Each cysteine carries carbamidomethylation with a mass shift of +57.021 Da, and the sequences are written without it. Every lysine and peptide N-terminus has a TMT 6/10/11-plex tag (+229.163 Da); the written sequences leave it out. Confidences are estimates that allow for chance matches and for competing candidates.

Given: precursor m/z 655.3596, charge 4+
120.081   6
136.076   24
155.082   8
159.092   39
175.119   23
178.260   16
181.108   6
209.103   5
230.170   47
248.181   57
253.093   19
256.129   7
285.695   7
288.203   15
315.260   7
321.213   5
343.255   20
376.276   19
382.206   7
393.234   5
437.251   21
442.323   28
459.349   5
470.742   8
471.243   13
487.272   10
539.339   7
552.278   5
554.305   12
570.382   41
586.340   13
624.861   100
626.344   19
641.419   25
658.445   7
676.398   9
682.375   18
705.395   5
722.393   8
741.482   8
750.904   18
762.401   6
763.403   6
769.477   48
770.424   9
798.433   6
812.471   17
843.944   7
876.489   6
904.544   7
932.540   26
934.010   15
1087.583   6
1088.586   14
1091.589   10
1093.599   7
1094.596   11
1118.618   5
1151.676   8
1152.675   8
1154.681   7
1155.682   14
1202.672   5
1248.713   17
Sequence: LVQAQYWHDPIKEDVYR, probability 99%
Modifications: only the fixed ones
Elemental formula: C116[13C]8H186N28[15N]2O32
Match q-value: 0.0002
Order not shown by the fragments: P10-E13, V15-Y16
Assigned peaks: 175.119 y1 +R, 437.251 y3 +VY, 552.278 y4 +D, 1248.713 y8, 624.861 y8^2, 682.375 y9^2 +D, 750.904 y10^2 +H, 843.944 y11^2 +W, 343.255 b1 +L, 442.323 b2 +V, 570.382 b3 +Q, 641.419 b4 +A, 769.477 b5 +Q, 932.540 b6 +Y, 1118.618 b7 +W, 1091.589 b14^2, 315.260 a1, 741.482 a5, 904.544 a6, 253.093 int HD, 812.471 int PIKED, 136.076 Imm-Y, 159.092 Imm-W, 230.170 whole tag

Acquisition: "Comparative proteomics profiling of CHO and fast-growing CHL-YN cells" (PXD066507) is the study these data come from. The sample was obtained from Cricetulus griseus. Sample details: tmt channels: CHO-K1-IgG cells, CHL-YN-IgG cells, lung tissue (triplicates); fraction: 12. The peptides result from digestion with trypsin. Instrument: Orbitrap Fusion Lumos, HCD.